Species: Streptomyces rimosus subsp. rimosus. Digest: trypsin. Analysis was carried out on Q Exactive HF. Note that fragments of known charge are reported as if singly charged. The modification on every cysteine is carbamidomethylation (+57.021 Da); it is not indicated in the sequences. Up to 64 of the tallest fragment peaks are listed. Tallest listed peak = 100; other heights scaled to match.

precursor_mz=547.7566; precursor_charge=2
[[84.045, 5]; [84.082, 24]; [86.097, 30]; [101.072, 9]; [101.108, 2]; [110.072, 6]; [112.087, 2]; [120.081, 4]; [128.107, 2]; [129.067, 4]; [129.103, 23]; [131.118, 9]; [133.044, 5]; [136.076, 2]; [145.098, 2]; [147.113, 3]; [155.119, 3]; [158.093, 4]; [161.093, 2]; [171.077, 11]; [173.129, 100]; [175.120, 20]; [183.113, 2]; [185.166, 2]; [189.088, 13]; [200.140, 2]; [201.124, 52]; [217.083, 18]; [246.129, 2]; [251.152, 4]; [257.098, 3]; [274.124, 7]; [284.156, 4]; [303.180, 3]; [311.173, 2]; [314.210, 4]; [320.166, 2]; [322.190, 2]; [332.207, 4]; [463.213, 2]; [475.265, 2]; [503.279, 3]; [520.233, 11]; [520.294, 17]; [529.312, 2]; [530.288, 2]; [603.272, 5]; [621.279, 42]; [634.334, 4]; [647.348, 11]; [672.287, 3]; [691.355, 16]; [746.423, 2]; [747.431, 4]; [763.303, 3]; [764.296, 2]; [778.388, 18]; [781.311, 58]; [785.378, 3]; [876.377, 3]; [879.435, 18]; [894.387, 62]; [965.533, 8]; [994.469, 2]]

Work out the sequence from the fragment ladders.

In neutral form, the 2+ precursor at m/z 547.7566 has a mass of 1093.499 Da.

In the y series, reading runs from the C-terminus and begins at water plus a proton (19.018):
y1 175.120: +156.102 = R
y ion 303.180: +128.060 = possibly Q, or A + G
y ion 463.213: +160.033 = C(+57.02)
y ion 520.233: +57.020 = G
y ion 621.279: +101.046 = T
y ion 781.311: +160.032 = C(+57.02)
y ion 894.387: +113.076 = L/I
From the last y ion to the whole peptide (MH+): 200.12 = possibly L/I + S, or T + V

b fragments, read from the N-terminus, starting with one proton (1.007):
b2 201.124: +200.117 = possibly L/I + S, or T + V
b3 314.210: +113.086 = L/I

These steps get as far as [gap 200.117]LCTGC[gap 128.060]R, leaving the gaps open. Leu and Ile weigh the same, so both are written L.

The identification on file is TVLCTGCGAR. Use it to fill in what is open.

200.117 Da is TV, whose residues add up to 200.116.
128.060 Da is GA, whose residues add up to 128.059.
Whole peptide: calculated 1093.501 Da, measured 1093.499.

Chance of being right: 99%
Identified fragments:
86.10: Imm-L/I
101.07: int GA-CO
112.09: Imm-R-NH3
129.07: int GA
133.04: Imm-C(cam)
158.09: y1-NH3+
173.13: a2+
175.12: y1+
183.11: b2-H2O+
201.12: b2+
246.13: int LC-CO
274.12: int LC
303.18: y3+
314.21: b3+
463.21: y4+
520.23: y5+
603.27: y6-H2O+
621.28: y6+
763.30: y7-H2O+
764.30: y7-NH3+
781.31: y7+
876.38: y8-H2O+
894.39: y8+